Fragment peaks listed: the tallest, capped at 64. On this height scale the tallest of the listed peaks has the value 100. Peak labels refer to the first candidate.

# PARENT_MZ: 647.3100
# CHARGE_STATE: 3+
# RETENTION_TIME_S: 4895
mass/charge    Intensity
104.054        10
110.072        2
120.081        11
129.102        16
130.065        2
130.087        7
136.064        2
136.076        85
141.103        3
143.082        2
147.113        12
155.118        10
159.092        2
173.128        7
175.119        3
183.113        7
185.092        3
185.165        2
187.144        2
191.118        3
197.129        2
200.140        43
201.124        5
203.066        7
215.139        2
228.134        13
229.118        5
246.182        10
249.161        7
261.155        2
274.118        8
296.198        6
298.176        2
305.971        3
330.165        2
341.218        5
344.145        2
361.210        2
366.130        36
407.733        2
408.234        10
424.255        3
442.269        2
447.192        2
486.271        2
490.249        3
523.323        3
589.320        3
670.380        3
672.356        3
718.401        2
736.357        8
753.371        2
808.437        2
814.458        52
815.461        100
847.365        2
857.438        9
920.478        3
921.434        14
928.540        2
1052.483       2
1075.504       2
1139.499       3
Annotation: imm M 104.05, y1-H2O 129.10, y1-NH3 130.09, y1 147.11, a2 200.14, b2 228.13, y2 246.18, int TVE 330.17, b3 341.22, int VED 344.15, y3 361.21, b4-H2O 424.26, b4 442.27, int VEMS 447.19, y4 490.25, b5-H2O 523.32, y5 589.32, b6 670.38, y6-CH4SO 672.36, y6 736.36, y8-CH4SO 857.44, y8 921.43, y9 1052.48, y10-CH4SO 1075.50, y10 1139.50
Top hit: NILTVEMSMGQM[+15.9949]VEDVK
Reliability: almost certain
Precursor mass error: -1.0 ppm
Matched intensity: 31%
Bonds covered: 13 of 16
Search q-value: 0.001
From protein: Ferredoxin/flavodoxin oxidoreductase,alpha subunit (CD630_01160, Q18CK8)
Location: 300-316

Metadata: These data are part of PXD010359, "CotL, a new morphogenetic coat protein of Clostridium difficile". Source species: Clostridioides difficile 630. The sample: strain: 630; material: spores; extract: total spore proteins, urea 8 M. Digestion: trypsin. Acquisition details: instrument Q Exactive HF, fragmentation HCD.